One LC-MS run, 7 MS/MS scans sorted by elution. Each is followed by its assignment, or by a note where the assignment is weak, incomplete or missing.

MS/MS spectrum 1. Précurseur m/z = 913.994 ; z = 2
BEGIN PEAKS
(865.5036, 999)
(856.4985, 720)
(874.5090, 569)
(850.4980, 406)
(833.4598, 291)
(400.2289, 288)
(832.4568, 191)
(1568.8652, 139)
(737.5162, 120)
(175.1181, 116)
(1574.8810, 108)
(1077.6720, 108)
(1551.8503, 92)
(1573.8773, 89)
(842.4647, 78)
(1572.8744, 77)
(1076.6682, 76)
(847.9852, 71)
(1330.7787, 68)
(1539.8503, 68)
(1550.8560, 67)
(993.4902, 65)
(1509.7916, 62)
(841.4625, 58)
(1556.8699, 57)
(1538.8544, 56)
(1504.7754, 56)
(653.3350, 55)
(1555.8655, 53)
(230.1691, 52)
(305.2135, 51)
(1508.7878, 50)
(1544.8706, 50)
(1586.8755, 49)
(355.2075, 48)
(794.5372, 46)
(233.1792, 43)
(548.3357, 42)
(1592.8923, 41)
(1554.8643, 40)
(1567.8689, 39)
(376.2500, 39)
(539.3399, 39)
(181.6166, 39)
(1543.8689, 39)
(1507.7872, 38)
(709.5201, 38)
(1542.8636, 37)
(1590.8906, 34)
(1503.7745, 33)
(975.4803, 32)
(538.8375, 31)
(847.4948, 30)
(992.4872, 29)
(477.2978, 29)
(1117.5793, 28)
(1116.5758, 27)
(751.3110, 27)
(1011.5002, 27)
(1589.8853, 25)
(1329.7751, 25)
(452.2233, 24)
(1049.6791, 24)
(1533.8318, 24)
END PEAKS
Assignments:
mz,ion
175.12,y1
400.23,y3
751.31,y6
737.52,b1
794.54,b2
1076.67,b5
538.84,b5 2+
653.34,y6-H3PO4
992.49,y10-H3PO4
1329.78,b8-H3PO4
1507.79,b9-NH3
709.52,a1
305.21,whole tag
539.34,b5 2+ isotope
1508.79,b9-NH3 isotope
1509.79,b9-NH3 2nd isotope
Possible peptides:
1. [+304.2071]-K[+304.2071]GPGQPSS[+79.9663]PQR, probability 75%
2. [+304.2071]-K[+304.2071]GPGQPS[+79.9663]SPQR, probability 15%
Same sequence; the site is what is uncertain.
Organism: Homo sapiens

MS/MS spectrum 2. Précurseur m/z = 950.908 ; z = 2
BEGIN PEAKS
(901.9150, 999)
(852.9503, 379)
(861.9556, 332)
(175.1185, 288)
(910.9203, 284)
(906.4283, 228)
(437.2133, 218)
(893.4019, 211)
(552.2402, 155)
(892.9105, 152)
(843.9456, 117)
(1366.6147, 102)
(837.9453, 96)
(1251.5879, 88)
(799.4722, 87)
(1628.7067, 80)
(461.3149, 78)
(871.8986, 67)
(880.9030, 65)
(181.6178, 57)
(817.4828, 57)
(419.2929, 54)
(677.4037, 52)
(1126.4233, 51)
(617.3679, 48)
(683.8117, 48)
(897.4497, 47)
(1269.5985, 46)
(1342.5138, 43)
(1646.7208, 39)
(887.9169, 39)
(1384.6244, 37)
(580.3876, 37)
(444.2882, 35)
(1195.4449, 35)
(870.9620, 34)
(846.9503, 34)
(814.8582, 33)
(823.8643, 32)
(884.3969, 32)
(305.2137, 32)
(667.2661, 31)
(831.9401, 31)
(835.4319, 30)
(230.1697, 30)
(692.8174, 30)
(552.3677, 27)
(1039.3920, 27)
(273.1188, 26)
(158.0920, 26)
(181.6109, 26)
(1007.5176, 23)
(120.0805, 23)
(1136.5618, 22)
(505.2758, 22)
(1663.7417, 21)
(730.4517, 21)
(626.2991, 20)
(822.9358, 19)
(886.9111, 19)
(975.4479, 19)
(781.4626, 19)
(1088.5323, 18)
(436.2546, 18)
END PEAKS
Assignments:
mz,ion
175.12,y1
437.21,y3
552.24,y4
667.27,y5
1039.39,y9
1126.42,y10
461.31,b1
158.09,y1-NH3
273.12,y2-NH3
1195.44,y11-H3PO4
1342.51,y12-H3PO4
677.40,b3-H3PO4
1007.52,b7-H3PO4
1136.56,b8-H3PO4
1251.59,b9-H3PO4
626.30,b9-H3PO4 2+
1366.61,b10-H3PO4
683.81,b10-H3PO4 2+
1628.71,b12-H3PO4
814.86,b12-H3PO4 2+
580.39,a2
901.92,precursor-H3PO4 2+
120.08,F immonium
305.21,whole tag
Possible peptides:
1. [+304.2071]-RFS[+79.9663]SGGEEDDFDR, probability 98%
Chemical formula: C70[13C]7H115N20[15N]2O32P; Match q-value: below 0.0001; Organism: Homo sapiens

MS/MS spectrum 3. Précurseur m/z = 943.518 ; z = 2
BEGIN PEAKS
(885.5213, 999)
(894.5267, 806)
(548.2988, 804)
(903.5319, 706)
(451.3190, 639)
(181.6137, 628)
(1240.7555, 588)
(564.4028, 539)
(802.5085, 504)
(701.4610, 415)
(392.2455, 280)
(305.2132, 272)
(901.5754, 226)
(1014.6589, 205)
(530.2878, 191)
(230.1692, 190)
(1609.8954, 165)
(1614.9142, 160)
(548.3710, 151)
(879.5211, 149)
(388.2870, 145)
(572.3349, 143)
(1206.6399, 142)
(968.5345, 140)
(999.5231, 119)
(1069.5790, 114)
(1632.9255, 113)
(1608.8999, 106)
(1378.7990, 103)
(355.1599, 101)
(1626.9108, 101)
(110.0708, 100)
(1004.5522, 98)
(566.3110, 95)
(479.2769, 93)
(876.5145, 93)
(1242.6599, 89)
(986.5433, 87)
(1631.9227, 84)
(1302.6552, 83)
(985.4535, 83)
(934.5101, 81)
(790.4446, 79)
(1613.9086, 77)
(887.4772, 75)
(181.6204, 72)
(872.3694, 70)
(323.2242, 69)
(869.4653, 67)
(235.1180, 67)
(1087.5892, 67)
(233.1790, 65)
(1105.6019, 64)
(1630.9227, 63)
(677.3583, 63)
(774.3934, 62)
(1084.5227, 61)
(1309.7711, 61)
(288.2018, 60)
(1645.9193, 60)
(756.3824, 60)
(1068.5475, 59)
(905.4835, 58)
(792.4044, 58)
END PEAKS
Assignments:
mz,ion
451.32,y1
564.40,y2
701.46,y3
802.51,y4
901.58,y5
1014.66,y6
1240.76,y8
392.25,b1
479.28,b2
872.37,b5
985.45,b6
1084.52,b7
1309.77,y9-H3PO4
548.30,b3-H3PO4
774.39,b5-H3PO4
887.48,b6-H3PO4
986.54,b7-H3PO4
1087.59,b8-H3PO4
894.53,precursor-H3PO4 2+
934.51,precursor-H2O 2+
677.36,internal PELVTH
110.07,H immonium
305.21,whole tag
Possible peptides:
1. [+304.2071]-SSS[+79.9663]PELVTHLK[+304.2071], probability 99%
Chemical formula: C68[13C]14H139N16[15N]4O27P; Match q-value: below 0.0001; Organism: Homo sapiens

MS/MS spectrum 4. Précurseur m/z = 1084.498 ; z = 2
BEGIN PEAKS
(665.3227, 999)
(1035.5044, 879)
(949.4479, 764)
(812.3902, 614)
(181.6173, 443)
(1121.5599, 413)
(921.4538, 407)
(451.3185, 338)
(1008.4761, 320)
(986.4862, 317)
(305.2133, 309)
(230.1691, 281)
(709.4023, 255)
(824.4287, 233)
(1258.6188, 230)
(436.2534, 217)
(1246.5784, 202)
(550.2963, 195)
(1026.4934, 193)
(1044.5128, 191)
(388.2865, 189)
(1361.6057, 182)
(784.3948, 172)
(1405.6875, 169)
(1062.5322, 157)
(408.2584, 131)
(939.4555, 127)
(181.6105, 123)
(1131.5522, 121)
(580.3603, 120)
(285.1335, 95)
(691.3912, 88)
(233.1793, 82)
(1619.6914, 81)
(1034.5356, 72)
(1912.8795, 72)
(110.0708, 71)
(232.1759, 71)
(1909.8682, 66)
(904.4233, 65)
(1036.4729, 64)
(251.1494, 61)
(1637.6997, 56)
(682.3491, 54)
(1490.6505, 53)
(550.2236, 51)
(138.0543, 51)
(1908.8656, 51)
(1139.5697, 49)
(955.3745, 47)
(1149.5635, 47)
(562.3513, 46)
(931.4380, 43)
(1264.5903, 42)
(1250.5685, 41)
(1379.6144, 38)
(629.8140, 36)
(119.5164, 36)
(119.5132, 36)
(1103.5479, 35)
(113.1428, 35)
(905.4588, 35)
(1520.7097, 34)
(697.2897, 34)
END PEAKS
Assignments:
mz,ion
451.32,y1
580.36,y2
709.40,y3
824.43,y4
939.46,y5
436.25,b1
550.30,b2
665.32,b3
812.39,b4
949.45,b5
1062.53,b6
562.35,y2-H2O
691.39,y3-H2O
921.45,y5-H2O
1008.48,y6-H3PO4
1121.56,y7-H3PO4
1258.62,y8-H3PO4
629.81,y8-H3PO4 2+
1405.69,y9-H3PO4
1520.71,y10-H3PO4
931.44,b5-H2O
1044.51,b6-H2O
1131.55,b7-H3PO4
1246.58,b8-H3PO4
1361.61,b9-H3PO4
1490.65,b10-H3PO4
1619.69,b11-H3PO4
408.26,a1
784.39,a4
1034.54,a6
1035.50,precursor-H3PO4 2+
251.15,internal HI
285.13,internal FH
110.07,H immonium
305.21,whole tag
Possible peptides:
1. [+304.2071]-MNDFHIS[+79.9663]DDEEK[+304.2071], probability 99%
Chemical formula: C77[13C]14H141N18[15N]4O34PS; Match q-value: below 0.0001; Organism: Homo sapiens

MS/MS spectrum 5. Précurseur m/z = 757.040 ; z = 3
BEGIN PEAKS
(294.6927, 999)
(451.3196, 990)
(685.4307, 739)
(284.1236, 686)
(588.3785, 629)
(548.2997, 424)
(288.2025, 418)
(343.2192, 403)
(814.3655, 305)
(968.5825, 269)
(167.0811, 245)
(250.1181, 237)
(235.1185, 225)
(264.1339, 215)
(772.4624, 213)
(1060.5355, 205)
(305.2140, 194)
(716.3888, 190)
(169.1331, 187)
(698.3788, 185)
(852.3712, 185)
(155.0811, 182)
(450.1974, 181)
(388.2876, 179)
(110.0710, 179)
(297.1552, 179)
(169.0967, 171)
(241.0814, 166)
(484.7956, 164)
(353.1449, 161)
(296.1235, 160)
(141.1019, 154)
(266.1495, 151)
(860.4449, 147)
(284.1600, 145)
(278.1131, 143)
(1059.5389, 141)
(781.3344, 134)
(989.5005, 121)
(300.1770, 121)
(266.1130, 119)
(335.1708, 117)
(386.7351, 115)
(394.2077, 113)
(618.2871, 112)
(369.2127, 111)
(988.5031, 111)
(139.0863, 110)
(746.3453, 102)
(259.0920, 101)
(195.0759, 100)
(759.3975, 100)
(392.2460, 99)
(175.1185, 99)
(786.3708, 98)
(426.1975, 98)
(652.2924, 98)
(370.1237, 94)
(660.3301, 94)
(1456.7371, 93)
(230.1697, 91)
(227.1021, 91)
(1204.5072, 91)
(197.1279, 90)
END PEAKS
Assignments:
mz,ion
175.12,y1
288.20,y2
660.33,y5
759.40,y6
860.44,y7
988.50,y8
1059.54,y9
392.25,b1
814.37,b5
548.30,b3-H3PO4
716.39,b5-H3PO4
786.37,a5
305.21,whole tag
989.50,y8 isotope
Possible peptides:
1. [+304.2071]-SSS[+79.9663]PAPADIAQTVQEDLR, probability 75%
2. [+304.2071]-SS[+79.9663]SPAPADIAQTVQEDLR, probability 25%
Same sequence; the site is what is uncertain.
Organism: Homo sapiens

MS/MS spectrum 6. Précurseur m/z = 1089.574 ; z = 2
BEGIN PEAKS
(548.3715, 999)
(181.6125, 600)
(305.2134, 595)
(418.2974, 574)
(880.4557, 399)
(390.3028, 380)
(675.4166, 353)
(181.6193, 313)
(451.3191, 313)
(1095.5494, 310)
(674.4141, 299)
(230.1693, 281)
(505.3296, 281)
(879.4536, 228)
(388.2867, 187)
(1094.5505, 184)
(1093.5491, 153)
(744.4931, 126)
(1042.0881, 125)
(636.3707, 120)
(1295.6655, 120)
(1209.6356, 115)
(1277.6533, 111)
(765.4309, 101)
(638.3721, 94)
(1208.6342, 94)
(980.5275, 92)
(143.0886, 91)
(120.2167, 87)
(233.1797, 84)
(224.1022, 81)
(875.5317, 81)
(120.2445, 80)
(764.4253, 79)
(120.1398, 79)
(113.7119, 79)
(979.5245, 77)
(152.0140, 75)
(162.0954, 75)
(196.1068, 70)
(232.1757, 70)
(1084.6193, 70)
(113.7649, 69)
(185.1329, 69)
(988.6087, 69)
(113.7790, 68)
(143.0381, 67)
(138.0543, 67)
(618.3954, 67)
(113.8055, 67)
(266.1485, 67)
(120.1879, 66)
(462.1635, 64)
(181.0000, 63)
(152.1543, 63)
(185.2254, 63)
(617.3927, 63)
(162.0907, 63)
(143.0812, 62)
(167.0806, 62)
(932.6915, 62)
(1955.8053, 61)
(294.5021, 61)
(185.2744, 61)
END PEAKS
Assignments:
mz,ion
451.32,y1
548.37,y2
418.30,b1
505.33,b2
636.37,b3
764.43,b4
879.45,b5
1093.55,b7
617.39,y3-H3PO4
674.41,y4-H3PO4
390.30,a1
462.16,internal SMQD
305.21,whole tag
1094.55,b7 isotope
Possible peptides:
1. [+304.2071]-ISMQDVDLSLGS[+79.9663]PK[+304.2071], probability 98%
Chemical formula: C79[13C]14H159N18[15N]4O32PS; Organism: Homo sapiens

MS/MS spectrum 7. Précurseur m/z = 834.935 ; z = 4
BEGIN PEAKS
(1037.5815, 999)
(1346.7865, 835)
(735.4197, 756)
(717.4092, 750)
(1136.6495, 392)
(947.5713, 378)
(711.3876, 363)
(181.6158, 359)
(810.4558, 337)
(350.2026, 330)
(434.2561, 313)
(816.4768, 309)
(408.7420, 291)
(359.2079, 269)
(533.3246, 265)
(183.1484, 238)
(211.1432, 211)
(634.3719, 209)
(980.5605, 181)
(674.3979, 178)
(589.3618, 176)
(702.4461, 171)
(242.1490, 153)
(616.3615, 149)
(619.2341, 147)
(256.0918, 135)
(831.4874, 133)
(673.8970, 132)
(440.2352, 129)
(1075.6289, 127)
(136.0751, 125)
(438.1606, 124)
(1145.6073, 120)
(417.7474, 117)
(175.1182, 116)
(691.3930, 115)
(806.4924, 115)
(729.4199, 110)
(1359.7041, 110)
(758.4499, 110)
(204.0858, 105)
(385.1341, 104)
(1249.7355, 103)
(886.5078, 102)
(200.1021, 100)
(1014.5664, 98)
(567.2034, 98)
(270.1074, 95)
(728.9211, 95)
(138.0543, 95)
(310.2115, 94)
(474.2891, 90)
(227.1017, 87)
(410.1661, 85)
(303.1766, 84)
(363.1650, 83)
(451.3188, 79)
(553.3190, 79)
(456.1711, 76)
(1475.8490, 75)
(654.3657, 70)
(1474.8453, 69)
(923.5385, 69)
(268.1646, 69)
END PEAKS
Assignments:
mz,ion
175.12,y1
303.18,y2
440.24,y3
553.32,y4
654.37,y5
711.39,y6
810.46,y7
923.54,y8
980.56,y9
1037.58,y10
1136.65,y11
1249.74,y12
1346.79,y13
673.90,y13 2+
1474.85,y14
434.26,b1
533.32,b2
634.37,b3
735.42,b4
947.57,b6
1075.63,b7
728.92,y14-H2O 2+
729.42,y14-NH3 2+
616.36,b3-H2O
717.41,b4-H2O
816.48,b5-H2O
183.15,internal PL-CO
200.10,internal QA
211.14,internal PL
242.15,internal LQ
310.21,internal PLV
363.17,internal YAQ
136.08,Y immonium
674.40,y13 2+ isotope
1475.85,y14 isotope
Possible peptides:
1. [+304.2071]-EVTTVLQADS[+79.9663]AEYAQPLVGGIVGTLHQR, probability 60%
2. [+304.2071]-EVTTVLQADSAEY[+79.9663]AQPLVGGIVGTLHQR, probability 35%
Same sequence; the site is what is uncertain.
Organism: Homo sapiens

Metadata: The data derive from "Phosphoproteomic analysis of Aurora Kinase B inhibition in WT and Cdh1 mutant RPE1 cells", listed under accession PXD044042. The sample was taken from Homo sapiens. The study asks how inhibition of Aurora kinase B with barasertib changes protein phosphorylation in wild-type and Cdh1 mutant RPE1 cells. Conditions were multiplexed with TMT16 labelling, and phosphopeptides were enriched and analysed; both runs hold the pooled labelled mix. Conditions of this sample: strain: RPE1; material: cells; tmt mix: wild type and Cdh1 mutant, barasertib and untreated. Digest: trypsin. Mass spectrometer: Orbitrap Eclipse. Fragmentation method: HCD.